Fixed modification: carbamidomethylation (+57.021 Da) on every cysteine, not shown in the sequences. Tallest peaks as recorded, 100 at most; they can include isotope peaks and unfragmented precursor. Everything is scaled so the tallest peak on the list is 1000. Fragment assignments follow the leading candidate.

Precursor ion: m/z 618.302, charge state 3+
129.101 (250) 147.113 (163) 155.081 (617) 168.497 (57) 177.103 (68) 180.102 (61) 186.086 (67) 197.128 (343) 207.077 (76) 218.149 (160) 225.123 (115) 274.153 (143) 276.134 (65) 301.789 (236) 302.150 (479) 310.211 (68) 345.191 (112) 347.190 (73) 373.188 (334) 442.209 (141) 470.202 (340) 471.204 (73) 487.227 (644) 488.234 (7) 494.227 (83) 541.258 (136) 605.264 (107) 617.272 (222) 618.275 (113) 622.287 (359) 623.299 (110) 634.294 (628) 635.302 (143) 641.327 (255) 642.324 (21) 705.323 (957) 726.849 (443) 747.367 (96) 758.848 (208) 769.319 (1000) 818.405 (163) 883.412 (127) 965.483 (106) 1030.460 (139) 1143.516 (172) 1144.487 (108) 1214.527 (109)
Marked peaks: {"147.11": "y1 +K", "218.15": "y2 +A", "347.19": "y3 +E", "494.23": "y4 +M[+15.9949]", "622.29": "y5 +Q", "769.32": "y6 +M[+15.9949]", "1143.52": "y9 +NFL", "225.12": "b2 +[-17.0265]-QI", "129.10": "y1-H2O", "605.26": "y5-NH3", "705.32": "y6-CH4SO", "818.41": "y7-CH4SO", "197.13": "a2", "310.21": "a3", "276.13": "internal GFA", "302.15": "internal PGF", "373.19": "internal PGFA", "487.23": "internal PGFAN", "634.29": "internal PGFANF", "488.23": "internal PGFAN isotope", "635.30": "internal PGFANF isotope"}
Putative peptide: [-17.0265]-QIIPGFANFLM[+15.9949]QM[+15.9949]EAK
Match confidence: secure, 99%
Modifications: cyclisation to pyroglutamate on the N-terminus, oxidation on M11 and oxidation on M13
Monoisotopic mass: 1851.8899 Da
Matched intensity: 60%
Bonds covered: 8 of 15
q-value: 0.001
Source protein: Importin N-terminal domain-containing protein (SMACR_02551, A0A8S8ZGY0)
Residues: 918-933
Taxon: Sordaria macrospora
Observed mass: 1851.884 Da

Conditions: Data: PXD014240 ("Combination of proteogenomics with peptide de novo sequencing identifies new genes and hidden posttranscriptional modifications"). Source species: Sordaria macrospora. Sample conditions: strain: R19027 (wild type); genotype: wild type; genome: PRJNA391581; material: mycelium; time: 7 days; medium: BMM liquid medium; method: trypsin digestion, pH 8. Protease for the digest: trypsin.